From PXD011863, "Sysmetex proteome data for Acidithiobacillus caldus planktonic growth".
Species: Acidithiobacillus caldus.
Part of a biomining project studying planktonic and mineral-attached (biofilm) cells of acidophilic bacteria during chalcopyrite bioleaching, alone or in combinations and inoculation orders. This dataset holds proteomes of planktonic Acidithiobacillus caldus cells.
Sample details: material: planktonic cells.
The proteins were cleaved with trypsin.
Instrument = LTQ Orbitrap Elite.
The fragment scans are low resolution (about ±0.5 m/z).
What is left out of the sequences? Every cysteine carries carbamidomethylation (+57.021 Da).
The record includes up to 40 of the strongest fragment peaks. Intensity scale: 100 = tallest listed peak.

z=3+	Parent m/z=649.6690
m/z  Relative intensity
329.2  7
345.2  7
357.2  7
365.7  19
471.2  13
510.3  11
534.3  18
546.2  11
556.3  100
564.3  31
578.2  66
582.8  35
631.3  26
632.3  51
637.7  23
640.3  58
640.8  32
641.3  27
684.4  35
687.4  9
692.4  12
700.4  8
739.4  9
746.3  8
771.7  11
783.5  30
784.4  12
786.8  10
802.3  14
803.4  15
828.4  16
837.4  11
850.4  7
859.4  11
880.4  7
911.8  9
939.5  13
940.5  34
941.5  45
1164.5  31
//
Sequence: TFSDISTQQGVVQPGQVR
Probability correct: 0.90
Lower-ranked matches: nothing close
Modifications: none; Molecular formula: C83H135N25O29; Theoretical neutral mass: 1945.9858 Da; Mass error: -0.3 ppm; Precursor neutral mass: 1945.985 Da; Order not fixed by the main ion series: T1-F2, S3-I5, S6-Q8, G10-V11, P14-Q16, V17-R18
Marked peaks:
mz,ion
556.3,y5+
684.4,y6+
783.5,y7+
939.5,y9+
534.3,y10++
692.4,y13++
850.4,y16++
564.3,b5+
880.4,b8+
1164.5,b11+
582.8,b11++
632.3,b12++
837.4,b16++
546.2,b5-H2O+
687.4,b13-H2O++
828.4,b16-H2O++
784.4,y7+ M+1